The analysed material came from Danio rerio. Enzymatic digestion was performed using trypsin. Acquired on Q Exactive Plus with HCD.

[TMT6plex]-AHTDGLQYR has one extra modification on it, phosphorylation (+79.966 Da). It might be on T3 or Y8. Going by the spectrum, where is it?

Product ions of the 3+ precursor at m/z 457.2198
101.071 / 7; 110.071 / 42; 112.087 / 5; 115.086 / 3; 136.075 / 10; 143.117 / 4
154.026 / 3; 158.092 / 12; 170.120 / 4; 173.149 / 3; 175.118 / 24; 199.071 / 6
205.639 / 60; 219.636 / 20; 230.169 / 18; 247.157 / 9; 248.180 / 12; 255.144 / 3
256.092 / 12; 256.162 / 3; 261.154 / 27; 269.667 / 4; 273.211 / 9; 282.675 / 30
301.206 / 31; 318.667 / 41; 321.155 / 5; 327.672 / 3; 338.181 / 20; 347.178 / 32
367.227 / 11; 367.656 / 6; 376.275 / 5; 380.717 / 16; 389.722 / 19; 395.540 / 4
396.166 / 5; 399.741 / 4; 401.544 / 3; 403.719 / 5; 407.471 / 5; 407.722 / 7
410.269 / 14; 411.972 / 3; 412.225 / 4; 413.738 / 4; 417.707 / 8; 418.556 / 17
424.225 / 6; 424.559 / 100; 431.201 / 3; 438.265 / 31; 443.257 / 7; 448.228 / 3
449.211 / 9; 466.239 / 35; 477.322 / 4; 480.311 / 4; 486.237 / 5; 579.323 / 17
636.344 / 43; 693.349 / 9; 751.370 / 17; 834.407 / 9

The ion evidence from y2 at 338.181, y3 at 466.239 and y5 at 636.344 matches a modified T3 and not a modification on Y8. Site: T3. Peptide: [TMT6plex]-AHT[Phospho]DGLQYR.

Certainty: 99%
Peak annotations:
imm Q 101.071
imm H 110.071
imm R-NH3 112.087
imm Y 136.075
y1-NH3 158.092
y1 175.118
b2++ 219.636
tag ion 230.169
b3-H3PO4++ 261.154
a1 273.211
b1 301.206
b4-H3PO4++ 318.667
y2-NH3 321.155
y2 338.181
b5-H3PO4++ 347.178
b4++ 367.656
b5++ 396.166
b6-H3PO4++ 403.719
a2 410.269
y7-H3PO4++ 417.707
precursor-H3PO4+++ 424.559
b2 438.265
y3-H2O 448.228
y3-NH3 449.211
y3 466.239
y8-H3PO4++ 486.237
y4 579.323
y5 636.344
b5-H3PO4 693.349
y6 751.370
y7-H3PO4 834.407